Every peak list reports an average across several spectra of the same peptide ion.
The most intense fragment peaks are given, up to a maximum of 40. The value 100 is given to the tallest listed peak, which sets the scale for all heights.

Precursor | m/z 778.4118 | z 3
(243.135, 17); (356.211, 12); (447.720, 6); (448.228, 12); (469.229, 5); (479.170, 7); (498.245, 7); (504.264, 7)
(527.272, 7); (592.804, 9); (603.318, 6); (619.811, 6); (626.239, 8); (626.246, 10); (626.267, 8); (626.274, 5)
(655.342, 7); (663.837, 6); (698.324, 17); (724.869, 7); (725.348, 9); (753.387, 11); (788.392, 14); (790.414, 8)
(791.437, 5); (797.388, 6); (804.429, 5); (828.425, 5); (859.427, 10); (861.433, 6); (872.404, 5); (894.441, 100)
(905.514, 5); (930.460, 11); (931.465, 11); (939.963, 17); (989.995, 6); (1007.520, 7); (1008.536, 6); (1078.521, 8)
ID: IEIVGTNTPTASAALPVSNGGHAR (prob. 90%)
PTMs: none
Chemical formula: C99H165N31O34
Calculated mass: 2332.2135 Da
Intensity explained: 53%
Identified fragments: 698.32 (y_7+) | 797.39 (y_8+ +V) | 894.44 (y_9+ +P) | 447.72 (y_9++) | 1007.52 (y_10+ +L) | 504.26 (y_10++) | 753.39 (y_16++) | 939.96 (y_20++) | 243.14 (b_2+ +IE) | 356.21 (b_3+ +I) | 828.43 (b_8+) | 931.47 (y_20-NH3++) | 1008.54 (b_10-H2O+)

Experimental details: The sample under study is from Zea mays. The peptide ions were fragmented by CID.